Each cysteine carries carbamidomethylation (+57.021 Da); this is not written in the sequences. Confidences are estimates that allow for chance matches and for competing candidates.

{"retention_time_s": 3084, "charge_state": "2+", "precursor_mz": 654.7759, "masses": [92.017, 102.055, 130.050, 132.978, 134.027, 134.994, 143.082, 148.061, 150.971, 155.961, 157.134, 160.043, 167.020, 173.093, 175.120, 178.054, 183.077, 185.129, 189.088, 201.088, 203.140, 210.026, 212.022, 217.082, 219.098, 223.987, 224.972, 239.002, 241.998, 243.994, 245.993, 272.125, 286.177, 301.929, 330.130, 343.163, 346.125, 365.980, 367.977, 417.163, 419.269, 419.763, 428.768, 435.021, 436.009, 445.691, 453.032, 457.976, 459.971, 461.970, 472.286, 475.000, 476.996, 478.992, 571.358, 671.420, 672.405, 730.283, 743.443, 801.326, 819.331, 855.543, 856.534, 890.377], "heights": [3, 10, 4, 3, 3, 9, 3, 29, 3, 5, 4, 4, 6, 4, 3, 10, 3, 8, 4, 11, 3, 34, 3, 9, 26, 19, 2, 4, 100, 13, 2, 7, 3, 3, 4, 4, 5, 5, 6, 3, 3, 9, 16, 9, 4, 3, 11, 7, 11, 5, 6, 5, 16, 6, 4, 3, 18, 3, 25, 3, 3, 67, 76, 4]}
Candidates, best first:
- SEEATTEAAAEAE	99%
Elemental formula: C51H81N13O27
Explained intensity: 17%
Backbone bonds with an ion: 7 of 12
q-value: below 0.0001
Order not fixed by the main ion series: S1-E2, T5-A8, A10-E11
Identified fragments: imm. E 102.055 | y1-H2O 130.050 | y1 148.061 | a2 189.088 | y2-H2O 201.088 | b2 217.082 | y2 219.098 | y3-H2O 330.130 | b3 346.125 | b4 417.163 | b8-H2O 801.326 | b8 819.331 | b9 890.377

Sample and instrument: The protease here was trypsin. Note that the instrument was Q Exactive.